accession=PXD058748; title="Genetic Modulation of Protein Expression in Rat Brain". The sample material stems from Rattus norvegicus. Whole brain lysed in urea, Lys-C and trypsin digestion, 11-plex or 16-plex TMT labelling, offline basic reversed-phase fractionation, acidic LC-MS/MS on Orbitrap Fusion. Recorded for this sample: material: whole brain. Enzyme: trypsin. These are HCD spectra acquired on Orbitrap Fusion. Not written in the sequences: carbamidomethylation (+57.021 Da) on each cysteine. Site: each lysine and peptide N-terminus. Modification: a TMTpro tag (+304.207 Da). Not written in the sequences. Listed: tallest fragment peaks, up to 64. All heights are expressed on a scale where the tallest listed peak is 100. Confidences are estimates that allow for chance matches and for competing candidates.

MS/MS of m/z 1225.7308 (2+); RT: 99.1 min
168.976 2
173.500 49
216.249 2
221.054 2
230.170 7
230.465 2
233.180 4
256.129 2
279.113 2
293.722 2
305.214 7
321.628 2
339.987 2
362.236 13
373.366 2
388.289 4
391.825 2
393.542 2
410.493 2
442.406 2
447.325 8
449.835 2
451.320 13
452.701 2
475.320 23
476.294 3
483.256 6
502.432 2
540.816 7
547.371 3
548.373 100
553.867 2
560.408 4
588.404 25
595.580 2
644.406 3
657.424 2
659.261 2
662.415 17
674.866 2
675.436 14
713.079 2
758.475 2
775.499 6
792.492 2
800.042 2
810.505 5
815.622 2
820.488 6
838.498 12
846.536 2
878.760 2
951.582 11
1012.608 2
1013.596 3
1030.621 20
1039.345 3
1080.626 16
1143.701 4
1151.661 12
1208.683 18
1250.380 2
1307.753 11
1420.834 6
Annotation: 451.320 = y1 +K, 548.373 = y2 +P, 662.415 = y3 +N, 775.499 = y4 +L, 846.536 = y5 +A, 1030.621 = y7 +PS, 1143.701 = y8 +L, 362.236 = b1 +G, 475.320 = b2 +L, 588.404 = b3 +I, 675.436 = b4 +S, 838.498 = b5 +Y, 951.582 = b6 +L, 1080.626 = b7 +E, 1151.661 = b8 +A, 1208.683 = b9 +G, 1307.753 = b10 +V, 1420.834 = b11 +L, 644.406 = y3-H2O, 758.475 = y4-NH3, 1012.608 = y7-H2O, 1013.596 = y7-NH3, 657.424 = b4-H2O, 820.488 = b5-H2O, 447.325 = a2, 560.408 = a3, 810.505 = a5, 256.129 = int(PSA), 483.256 = int(PSALN), 305.214 = tag ion
Interpretation: GLISYLEAGVLPSALNPK
Confidence: 0.99
Formula: C101[13C]14H190N22[15N]4O31 | Monoisotopic mass: 2449.4441 Da | Mass error: +1.2 ppm | Share of listed intensity explained: 73%